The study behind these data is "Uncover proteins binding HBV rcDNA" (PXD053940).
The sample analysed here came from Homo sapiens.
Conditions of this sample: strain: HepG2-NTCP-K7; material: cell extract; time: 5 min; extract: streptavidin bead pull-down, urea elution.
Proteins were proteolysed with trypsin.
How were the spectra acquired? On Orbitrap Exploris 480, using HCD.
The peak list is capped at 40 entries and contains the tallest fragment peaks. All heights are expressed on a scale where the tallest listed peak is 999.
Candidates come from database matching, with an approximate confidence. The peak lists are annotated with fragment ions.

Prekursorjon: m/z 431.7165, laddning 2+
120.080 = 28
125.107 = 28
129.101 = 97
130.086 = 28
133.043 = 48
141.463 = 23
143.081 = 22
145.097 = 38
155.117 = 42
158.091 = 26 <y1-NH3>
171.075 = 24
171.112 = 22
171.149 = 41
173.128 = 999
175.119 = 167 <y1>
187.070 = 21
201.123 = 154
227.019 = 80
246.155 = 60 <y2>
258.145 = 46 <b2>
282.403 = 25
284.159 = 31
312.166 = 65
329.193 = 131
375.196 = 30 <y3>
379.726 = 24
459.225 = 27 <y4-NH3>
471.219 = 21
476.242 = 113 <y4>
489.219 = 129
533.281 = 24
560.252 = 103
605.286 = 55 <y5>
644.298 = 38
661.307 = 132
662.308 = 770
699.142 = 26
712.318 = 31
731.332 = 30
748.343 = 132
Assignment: KEETEAR
Chance of being right: 0.90
Modified residues: none | Calculated mass: 861.4192 Da | Backbone bonds with an ion: 5 of 6 | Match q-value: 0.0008 | Species: Homo sapiens | Observed mass: 861.418 Da
Likely co-fragmented peptide: LSTAC[Carbamidomethyl]PGR, 2+, precursor 431.22. Ions: 201.12: b2; 329.19: y3; 489.22: y4; 661.31: y6; 748.34: y7